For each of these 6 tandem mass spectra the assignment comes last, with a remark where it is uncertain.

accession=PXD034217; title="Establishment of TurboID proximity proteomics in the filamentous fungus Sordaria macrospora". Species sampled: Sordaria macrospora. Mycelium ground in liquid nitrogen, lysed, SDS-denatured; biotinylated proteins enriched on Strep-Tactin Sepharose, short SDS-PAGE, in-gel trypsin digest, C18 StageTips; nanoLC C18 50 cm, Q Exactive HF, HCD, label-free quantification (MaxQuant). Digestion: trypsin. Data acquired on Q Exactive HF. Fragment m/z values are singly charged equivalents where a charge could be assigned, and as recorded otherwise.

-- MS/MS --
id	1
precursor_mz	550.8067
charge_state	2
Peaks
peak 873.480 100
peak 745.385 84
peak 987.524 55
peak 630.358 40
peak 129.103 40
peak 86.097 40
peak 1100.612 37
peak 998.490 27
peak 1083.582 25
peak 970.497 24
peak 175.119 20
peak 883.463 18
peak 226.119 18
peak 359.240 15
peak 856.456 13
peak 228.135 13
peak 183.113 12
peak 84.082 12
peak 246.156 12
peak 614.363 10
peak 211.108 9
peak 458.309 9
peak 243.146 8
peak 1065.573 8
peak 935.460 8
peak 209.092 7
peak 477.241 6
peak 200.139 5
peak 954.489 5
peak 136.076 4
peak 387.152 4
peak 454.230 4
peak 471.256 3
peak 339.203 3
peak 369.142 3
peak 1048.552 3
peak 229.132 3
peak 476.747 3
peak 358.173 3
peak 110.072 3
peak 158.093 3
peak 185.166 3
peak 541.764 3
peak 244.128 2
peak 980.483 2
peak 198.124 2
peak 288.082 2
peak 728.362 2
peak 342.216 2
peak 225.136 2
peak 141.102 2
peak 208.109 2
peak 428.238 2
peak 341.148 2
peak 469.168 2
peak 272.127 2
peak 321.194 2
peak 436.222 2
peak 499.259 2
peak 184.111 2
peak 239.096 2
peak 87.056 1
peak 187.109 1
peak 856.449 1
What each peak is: y1 +R 175.119, y2 +A 246.156, y3 +L 359.240, y4 +V 458.309, y5 +D(+57.02) 630.358, y6 +D 745.385, y7 +K 873.480, y8 +N 987.524, b2 +LN 228.135, b4 +KD 471.256, y1-NH3 158.093, y2-NH3 229.132, y3-NH3 342.216, y6-NH3 728.362, y7-NH3 856.449, y8-NH3 970.497, b2-NH3 211.108, b3-NH3 339.203, b4-NH3 454.230, a2 200.139, parent 1100.612, int(NK) 243.146, int(KD) 244.128, int(D(+57.02)V) 272.127, int(DD(+57.02)) 288.082, int(NKD) 358.173, int(DD(+57.02)V) 387.152, imm K-NH3 84.082, imm L/I 86.097, imm N 87.056
Potential peptides: {"LNKDD(+57.02)VLAR": "90%"}
Formula: C46H81N15O16 | Source protein: Pyruvate carboxylase (SMACR_05967, A0A8S8ZUM7) | Position in protein: 896-904 | Species: Sordaria macrospora

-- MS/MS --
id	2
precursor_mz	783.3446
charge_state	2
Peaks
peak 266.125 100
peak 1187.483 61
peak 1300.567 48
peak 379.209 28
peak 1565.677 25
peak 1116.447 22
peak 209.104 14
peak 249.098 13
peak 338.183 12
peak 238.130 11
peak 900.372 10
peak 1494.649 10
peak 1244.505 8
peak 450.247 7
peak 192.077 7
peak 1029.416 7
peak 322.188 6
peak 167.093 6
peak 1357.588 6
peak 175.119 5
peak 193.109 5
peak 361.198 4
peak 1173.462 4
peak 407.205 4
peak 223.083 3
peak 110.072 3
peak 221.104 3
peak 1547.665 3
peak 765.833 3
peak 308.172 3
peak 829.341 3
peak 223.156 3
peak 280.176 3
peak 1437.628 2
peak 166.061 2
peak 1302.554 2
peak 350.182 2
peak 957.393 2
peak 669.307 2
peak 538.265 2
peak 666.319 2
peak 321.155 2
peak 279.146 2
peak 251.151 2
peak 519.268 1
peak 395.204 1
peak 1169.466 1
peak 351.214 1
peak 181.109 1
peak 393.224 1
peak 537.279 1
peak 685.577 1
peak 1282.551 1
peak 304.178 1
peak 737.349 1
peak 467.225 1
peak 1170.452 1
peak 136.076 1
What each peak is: y1 +R 175.119, y2 +Y 338.183, y3 +E 467.225, y4 +A 538.265, y5 +M 669.307, y6 +C(+57.02) 829.341, y7 +A 900.372, y8 +E 1029.416, y9 +S 1116.447, y10 +A 1187.483, y11 +I 1300.567, y12 +H(+57.02) 1494.649, b2 +AH(+57.02) 266.125, b3 +I 379.209, b4 +A 450.247, b5 +S 537.279, b6 +E 666.319, y2-NH3 321.155, y10-H2O 1169.466, y10-NH3 1170.452, y11-H2O 1282.551, b3-H2O 361.198, b5-H2O 519.268, a2 238.130, a3 351.214, parent 1565.677, int(H(+57.02)I-CO) 280.176, int(H(+57.02)I) 308.172, imm H 110.072, imm Y 136.076
Potential peptides: {"AH(+57.02)IASEAC(+57.02)MAEYR": "65%", "(+57.02)-AHIASEAC(+57.02)MAEYR": "5%", "another sequence or form": "30%"}

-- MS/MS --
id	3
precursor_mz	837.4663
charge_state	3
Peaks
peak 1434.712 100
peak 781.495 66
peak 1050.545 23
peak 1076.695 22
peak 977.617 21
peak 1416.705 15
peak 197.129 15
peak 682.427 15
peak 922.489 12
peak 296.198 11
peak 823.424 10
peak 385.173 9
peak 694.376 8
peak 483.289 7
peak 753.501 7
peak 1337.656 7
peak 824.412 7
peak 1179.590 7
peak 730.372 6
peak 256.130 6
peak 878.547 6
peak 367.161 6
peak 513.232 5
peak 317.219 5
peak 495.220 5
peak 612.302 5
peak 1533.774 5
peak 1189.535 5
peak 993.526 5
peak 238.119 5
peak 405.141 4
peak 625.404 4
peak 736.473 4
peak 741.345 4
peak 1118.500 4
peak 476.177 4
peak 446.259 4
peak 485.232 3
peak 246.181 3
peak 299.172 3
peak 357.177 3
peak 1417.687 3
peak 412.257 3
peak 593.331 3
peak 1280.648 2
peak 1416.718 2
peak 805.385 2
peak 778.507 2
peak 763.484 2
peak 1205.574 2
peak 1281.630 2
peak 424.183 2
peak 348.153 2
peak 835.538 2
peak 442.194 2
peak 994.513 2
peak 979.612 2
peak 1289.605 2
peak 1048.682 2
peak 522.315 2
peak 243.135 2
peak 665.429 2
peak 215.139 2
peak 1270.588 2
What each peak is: y2 +VK 246.181, y3 +A 317.219, y4 +E 446.259, y5 +F 593.331, y6 +T 694.376, y7 +E 823.424, y8 +V 922.489, y9 +A 993.526, y10 +G 1050.545, y11 +E 1179.590, y12 +T 1280.648, y13 +G 1337.656, y14 +P 1434.712, y15 +V 1533.774, b6 625.404, b7 +G 682.427, b8 +V 781.495, b9 +P 878.547, b10 +V 977.617, b11 +V 1076.695, y14-H2O 1416.705, y14-NH3 1417.687, b8-H2O 763.484, a8 753.501, a11 1048.682, int(VP) 197.129, int(PGT-H2O) 238.119, int(PGT) 256.130, int(VPV) 296.198, int(AAGV) 299.172, int(FEA) 348.153, int(EGAV) 357.177, int(PGTE) 385.173, int(PGTEG) 442.194, int(PGTEGA) 513.232
Potential peptides: {"(+57.02)-KLAIAAGVPVVPGTEGAVETFEAVK": "50%", "K(+57.02)LAIAAGVPVVPGTEGAVETFEAVK": "20%", "another sequence or form": "30%"}

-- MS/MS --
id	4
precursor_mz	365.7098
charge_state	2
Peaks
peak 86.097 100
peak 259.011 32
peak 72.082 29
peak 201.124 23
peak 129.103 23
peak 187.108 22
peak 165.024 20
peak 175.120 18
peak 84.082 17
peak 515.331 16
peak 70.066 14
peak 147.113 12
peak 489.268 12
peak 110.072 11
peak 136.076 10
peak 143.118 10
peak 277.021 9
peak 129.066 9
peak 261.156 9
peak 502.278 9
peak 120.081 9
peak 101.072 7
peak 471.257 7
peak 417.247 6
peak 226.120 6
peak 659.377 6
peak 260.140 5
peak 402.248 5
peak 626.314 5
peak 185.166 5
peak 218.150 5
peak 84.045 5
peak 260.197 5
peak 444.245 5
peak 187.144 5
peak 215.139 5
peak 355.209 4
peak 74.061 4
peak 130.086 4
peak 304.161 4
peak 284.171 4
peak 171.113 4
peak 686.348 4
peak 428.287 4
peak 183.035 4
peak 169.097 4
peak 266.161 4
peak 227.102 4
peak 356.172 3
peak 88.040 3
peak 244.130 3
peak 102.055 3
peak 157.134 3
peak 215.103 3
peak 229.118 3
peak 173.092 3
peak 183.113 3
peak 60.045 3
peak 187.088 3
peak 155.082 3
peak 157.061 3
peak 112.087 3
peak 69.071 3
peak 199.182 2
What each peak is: y1 +K 147.113, y2 +N 261.156, y4 +S(+27.99)L 489.268, y6 +GI 659.377, b2 +AG 129.066, y1-H2O 129.103, y1-NH3 130.086, y2-NH3 244.130, y4-H2O 471.257, a2 101.072, imm K-NH3 84.082, imm L/I 86.097
Potential peptides: {"AGIS(+27.99)LNK": "75%", "another sequence or form": "25%"}

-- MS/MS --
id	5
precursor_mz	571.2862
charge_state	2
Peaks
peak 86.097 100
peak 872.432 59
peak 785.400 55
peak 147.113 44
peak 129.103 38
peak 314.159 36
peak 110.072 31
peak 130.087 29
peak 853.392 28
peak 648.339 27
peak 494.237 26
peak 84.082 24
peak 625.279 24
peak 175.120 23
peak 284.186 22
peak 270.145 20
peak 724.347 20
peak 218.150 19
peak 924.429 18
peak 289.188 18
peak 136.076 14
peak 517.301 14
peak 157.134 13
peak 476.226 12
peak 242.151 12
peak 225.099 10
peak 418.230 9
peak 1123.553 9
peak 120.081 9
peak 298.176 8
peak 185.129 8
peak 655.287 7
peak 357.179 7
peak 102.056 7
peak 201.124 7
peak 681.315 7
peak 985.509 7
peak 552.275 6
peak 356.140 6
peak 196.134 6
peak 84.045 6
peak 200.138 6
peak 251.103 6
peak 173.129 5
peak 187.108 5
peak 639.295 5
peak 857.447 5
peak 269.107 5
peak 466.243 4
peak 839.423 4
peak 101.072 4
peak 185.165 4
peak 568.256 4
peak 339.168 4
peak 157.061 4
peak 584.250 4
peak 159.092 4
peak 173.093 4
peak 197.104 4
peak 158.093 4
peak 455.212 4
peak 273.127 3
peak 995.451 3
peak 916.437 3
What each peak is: y1 +K 147.113, y2 +A 218.150, y3 +A 289.188, y4 +E 418.230, y5 +V 517.301, y6 +M 648.339, y7 +H 785.400, y8 +S 872.432, y9 +L 985.509, b2 +(+27.99)-GA 157.061, b3 +L 270.145, b4 +S 357.179, b5 +H 494.237, b6 +M 625.279, b7 +V 724.347, b8 +E 853.392, b9 +A 924.429, y1-H2O 129.103, y1-NH3 130.087, y2-H2O 200.138, y2-NH3 201.124, b4-H2O 339.168, b5-H2O 476.226, a3 242.151, a5 466.243, int(AL-CO) 157.134, int(AL) 185.129, int(SH-CO) 197.104, int(SH) 225.099, int(HM) 269.107, int(SHM) 356.140, imm E-H2O 84.045, imm K-NH3 84.082, imm L/I 86.097, imm E 102.056, imm H 110.072
Potential peptides: {"(+27.99)-GALSHMVEAAK": "90%"}
Formula: C48H80N14O16S | Source protein: 5-methyltetrahydropteroyltriglutamate--homocysteine S-methyltransferase (SMACR_05345, A0A8S8ZWH3) | Position in protein: 749-759 | Species: Sordaria macrospora

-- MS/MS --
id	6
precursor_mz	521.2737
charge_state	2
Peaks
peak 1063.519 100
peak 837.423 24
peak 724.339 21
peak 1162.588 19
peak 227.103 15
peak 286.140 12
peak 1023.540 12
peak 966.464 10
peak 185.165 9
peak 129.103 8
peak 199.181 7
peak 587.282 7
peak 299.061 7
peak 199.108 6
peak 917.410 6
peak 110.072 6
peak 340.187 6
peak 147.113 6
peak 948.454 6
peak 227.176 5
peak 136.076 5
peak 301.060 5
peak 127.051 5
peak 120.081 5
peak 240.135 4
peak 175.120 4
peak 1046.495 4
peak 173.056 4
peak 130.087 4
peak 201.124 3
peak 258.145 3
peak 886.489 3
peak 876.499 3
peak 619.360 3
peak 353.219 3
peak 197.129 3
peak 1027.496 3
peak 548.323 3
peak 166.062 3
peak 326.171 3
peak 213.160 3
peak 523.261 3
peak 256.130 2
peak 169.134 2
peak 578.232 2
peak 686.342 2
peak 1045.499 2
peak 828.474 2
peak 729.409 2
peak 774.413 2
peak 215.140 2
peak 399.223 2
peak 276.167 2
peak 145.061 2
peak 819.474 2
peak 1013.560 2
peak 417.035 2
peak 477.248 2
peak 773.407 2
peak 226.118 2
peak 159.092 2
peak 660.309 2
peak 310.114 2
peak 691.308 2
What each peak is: y1 +R 175.120, y4 +YLP 548.323, y5 +A 619.360, y7 +SL 819.474, y8 +G 876.499, b1 +(+27.99)-H 166.062, b3 +GS 310.114, imm H 110.072, imm Y 136.076
Potential peptides: {"(+27.99)-HGSLAYLPR": "40%", "another sequence or form": "60%"}